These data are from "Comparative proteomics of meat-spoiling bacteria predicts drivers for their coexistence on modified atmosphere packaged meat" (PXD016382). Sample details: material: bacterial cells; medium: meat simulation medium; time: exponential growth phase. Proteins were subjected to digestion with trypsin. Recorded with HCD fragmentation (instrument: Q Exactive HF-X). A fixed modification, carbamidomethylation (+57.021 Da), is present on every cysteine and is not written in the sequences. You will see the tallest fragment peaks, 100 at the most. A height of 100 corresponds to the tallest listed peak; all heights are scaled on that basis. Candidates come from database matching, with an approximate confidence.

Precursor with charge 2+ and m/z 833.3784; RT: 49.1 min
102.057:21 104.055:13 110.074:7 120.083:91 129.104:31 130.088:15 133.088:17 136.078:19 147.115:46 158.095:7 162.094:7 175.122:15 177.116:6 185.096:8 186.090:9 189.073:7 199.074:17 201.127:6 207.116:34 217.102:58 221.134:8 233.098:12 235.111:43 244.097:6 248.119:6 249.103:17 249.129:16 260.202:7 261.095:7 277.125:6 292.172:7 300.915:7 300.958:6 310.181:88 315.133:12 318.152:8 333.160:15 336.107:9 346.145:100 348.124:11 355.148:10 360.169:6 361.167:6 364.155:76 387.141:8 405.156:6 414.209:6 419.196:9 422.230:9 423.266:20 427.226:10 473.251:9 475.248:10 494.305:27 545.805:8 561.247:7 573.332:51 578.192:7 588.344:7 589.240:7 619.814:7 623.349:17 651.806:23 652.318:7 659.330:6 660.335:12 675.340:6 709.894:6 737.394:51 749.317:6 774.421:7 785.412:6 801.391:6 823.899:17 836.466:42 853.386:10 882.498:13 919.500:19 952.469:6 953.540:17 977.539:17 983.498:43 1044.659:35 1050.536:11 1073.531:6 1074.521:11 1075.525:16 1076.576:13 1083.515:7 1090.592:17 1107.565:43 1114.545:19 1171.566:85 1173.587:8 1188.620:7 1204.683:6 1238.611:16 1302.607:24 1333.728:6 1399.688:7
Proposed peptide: FSEMGMM[Oxidation]VNEAIYK [confident, 98%]
PTMs: oxidation on M7
Formula: C72H112N16O23S3
Calculated monoisotopic mass: 1664.7248 Da
Precursor error: +10.4 ppm
Bonds covered: 12 of 13
Neutral mass: 1664.742 Da
Fragment ions:
102.057,immonium E
104.055,immonium M
120.083,immonium F
129.104,y1-H2O
130.088,y1-NH3
136.078,immonium Y
147.115,y1
189.073,MG internal
207.116,a2
217.102,b2-H2O
233.098,EM-CO internal
235.111,b2
244.097,NE internal
261.095,EM internal
292.172,y2-H2O
310.181,y2
315.133,NEA internal
336.107,GMM[Oxidation] internal
346.145,b3-H2O
348.124,SEM internal
364.155,b3
423.266,y3
494.305,y4
623.349,y5
651.806,y11++
737.394,y6
836.466,y7
919.500,y8-CH4SO
983.498,y8
1107.565,y10-CH4SO
1114.545,y9
1171.566,y10
1238.611,y11-CH4SO
1302.607,y11